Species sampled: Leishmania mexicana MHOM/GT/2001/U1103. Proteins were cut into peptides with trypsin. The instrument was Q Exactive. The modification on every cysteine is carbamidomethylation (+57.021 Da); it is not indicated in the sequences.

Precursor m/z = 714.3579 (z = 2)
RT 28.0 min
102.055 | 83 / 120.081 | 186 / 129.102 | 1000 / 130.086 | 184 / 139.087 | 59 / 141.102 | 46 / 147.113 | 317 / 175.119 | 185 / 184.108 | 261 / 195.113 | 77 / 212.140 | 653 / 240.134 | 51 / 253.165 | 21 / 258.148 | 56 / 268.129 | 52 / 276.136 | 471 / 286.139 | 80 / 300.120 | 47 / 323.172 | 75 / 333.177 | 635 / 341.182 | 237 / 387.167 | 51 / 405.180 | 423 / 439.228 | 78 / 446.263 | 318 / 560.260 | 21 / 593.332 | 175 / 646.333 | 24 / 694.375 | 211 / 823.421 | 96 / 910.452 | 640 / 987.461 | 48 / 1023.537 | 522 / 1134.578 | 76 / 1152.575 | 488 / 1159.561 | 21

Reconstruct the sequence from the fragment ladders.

With m/z 714.3579 and charge 2+, the precursor has a neutral mass of 1426.701 Da.

y-ion series, C-terminus onward, starting at 19.018 (water plus a proton):
y1 147.113: +128.095 = K
y? 333.177: +186.064 = maybe W, or A + D, or E + G; order not shown
y? 446.263: +113.086 = L/I
y? 593.332: +147.069 = F
y? 694.375: +101.043 = T
y? 823.421: +129.046 = E
y? 910.452: +87.031 = S
y? 1023.537: +113.085 = L/I
Last y -> MH+ (whole peptide): 404.17 = residues left unassigned

Series: b; read from: N-terminus; start: a proton (1.007):
b2 276.136: +275.129 = maybe F + Q, or K + M(+15.99); order not shown
b3 405.180: +129.044 = E

Together the steps give [275.129]ELSETFL[186.064]K, with each open stretch written as its mass. Any L could be I.

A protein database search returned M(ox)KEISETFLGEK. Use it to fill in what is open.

M(ox)K accounts for the 275.129 gap (calc. 275.130).
GE accounts for the 186.064 gap (calc. 186.064).
Its calculated mass is 1426.701 Da, and the precursor gives 1426.701.

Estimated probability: 0.99
Fragment ions: 129.102 y1-H2O+ | 212.140 b2-CH4SO+ | 910.452 y8+ | 333.177 y3+ | 1023.537 y9+ | 276.136 b2+ | 405.180 b3+ | 446.263 y4+ | 147.113 y1+ | 341.182 b3-CH4SO+ | 694.375 y6+ | 120.081 imm. F | 130.086 y1-NH3+ | 593.332 y5+ | 823.421 y7+ | 102.055 imm. E | 1134.578 y10-H2O+ | 258.148 y2-H2O+ | 387.167 b3-H2O+